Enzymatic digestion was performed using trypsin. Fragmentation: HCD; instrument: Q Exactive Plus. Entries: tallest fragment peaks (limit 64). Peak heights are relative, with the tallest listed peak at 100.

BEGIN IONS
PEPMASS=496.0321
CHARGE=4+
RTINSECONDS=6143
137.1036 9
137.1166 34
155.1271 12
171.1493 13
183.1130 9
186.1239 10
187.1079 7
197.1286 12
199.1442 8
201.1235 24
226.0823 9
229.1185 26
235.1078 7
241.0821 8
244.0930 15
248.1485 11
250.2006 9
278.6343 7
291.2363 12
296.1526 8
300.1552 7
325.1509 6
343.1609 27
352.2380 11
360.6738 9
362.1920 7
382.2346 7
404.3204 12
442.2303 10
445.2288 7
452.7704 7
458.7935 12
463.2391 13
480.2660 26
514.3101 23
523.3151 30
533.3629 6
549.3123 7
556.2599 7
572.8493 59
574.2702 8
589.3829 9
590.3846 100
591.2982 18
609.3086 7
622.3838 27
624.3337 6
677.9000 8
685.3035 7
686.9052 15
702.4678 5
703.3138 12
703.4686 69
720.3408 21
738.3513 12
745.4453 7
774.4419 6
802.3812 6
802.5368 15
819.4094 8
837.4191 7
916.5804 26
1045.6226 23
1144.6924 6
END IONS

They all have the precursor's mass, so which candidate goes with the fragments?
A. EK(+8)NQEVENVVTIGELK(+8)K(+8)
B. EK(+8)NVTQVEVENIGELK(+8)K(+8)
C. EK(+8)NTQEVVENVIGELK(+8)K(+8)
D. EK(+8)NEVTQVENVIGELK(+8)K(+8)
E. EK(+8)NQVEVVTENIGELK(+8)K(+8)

Option C. The counts of b and y ions that match are 7 for A, 9 for B, 20 for C, 16 for D and 7 for E.

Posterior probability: 99%
Assignments:
155.1271,y_1
291.2363,y_2
404.3204,y_3
533.3629,y_4
590.3846,y_5
703.4686,y_6
352.2380,y_6 2+
802.5368,y_7
916.5804,y_8
458.7935,y_8 2+
1045.6226,y_9
523.3151,y_9 2+
1144.6924,y_10
572.8493,y_10 2+
382.2346,y_10 3+
622.3838,y_11 2+
686.9052,y_12 2+
609.3086,b_5
738.3513,b_6
837.4191,b_7
137.1166,y_1-H2O
514.3101,y_9-H2O 2+
677.9000,y_12-H2O 2+
248.1485,b_2-H2O
362.1920,b_3-H2O
463.2391,b_4-H2O
591.2982,b_5-H2O
296.1526,b_5-H2O 2+
720.3408,b_6-H2O
360.6738,b_6-H2O 2+
819.4094,b_7-H2O
171.1493,internal-VV-CO
199.1442,internal-VV
201.1235,internal-EV-CO
226.0823,internal-EN-H2O
229.1185,internal-EV
244.0930,internal-EN
250.2006,internal-LK(+8)
300.1552,internal-IGE
325.1509,internal-VEN-H2O
343.1609,internal-VEN
442.2303,internal-VVEN
480.2660,internal-K(+8)NTQ